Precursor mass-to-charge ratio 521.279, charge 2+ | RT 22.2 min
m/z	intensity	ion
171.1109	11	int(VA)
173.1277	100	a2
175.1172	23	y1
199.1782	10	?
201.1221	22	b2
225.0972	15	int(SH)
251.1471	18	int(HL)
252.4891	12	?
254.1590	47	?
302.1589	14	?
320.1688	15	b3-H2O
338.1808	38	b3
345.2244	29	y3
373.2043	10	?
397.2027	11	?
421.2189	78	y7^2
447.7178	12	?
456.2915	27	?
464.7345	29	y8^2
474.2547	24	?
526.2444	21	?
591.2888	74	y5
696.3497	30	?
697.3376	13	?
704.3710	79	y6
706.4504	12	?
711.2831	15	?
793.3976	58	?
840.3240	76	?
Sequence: LSHLMDVAR 99%
Modifications: none
Molecular formula: C44H76N14O13S
Calculated mass: 1040.5437 Da
Precursor neutral mass: 1040.543 Da

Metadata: Protease: trypsin. Setup: Orbitrap Exploris 480, HCD.